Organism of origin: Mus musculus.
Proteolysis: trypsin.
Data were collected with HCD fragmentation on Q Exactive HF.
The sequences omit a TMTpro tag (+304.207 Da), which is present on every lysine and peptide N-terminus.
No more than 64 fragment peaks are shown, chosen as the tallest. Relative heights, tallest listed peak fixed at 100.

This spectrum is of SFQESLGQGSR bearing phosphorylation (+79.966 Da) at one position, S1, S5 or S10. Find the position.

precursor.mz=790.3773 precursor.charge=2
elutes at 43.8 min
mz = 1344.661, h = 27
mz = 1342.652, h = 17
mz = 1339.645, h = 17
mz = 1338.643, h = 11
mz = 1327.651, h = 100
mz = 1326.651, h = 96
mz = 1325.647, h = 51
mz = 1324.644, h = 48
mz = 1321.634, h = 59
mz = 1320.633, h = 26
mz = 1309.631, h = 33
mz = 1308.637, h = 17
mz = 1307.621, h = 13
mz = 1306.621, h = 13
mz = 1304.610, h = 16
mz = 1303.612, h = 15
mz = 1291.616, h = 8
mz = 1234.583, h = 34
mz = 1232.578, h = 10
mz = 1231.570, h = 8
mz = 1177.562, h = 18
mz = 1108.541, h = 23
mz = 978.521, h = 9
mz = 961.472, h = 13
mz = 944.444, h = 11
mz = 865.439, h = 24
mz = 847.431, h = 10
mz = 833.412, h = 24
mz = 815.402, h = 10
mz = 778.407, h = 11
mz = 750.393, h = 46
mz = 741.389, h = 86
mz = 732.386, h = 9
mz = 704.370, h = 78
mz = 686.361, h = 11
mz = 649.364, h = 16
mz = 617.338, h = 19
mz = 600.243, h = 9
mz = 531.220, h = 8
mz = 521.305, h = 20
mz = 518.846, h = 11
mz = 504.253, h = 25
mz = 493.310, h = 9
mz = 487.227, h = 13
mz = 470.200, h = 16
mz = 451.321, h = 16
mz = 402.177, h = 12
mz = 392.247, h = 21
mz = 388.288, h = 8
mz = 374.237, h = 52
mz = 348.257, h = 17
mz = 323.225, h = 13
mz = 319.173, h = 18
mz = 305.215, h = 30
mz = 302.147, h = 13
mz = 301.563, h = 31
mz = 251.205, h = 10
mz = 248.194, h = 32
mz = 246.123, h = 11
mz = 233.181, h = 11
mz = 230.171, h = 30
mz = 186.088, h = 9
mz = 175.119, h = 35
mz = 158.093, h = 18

S1 is the modified position, so the peptide reads S[Phospho]FQESLGQGSR. On the basis of y7 at 704.370, y8 at 833.412 and y10 at 1108.541, the site that fits is S1, not S5. What is seen for y5 at 504.253, y7 at 704.370 and y8 at 833.412 fits S1 and does not fit S10.

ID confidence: high, 99%
Ion assignments:
y1-NH3: 158.093
y1: 175.119
y3-NH3: 302.147
cleaved tag: 305.215
y3: 319.173
y5-NH3: 487.227
y5: 504.253
b2-H3PO4: 521.305
y6: 617.338
b3-H3PO4: 649.364
y7-H2O: 686.361
y7: 704.370
precursor-H3PO4++: 741.389
b4-H3PO4: 778.407
y8-H2O: 815.402
y8: 833.412
b5-H3PO4: 865.439
y9-NH3: 944.444
y9: 961.472
b6-H3PO4: 978.521
y10: 1108.541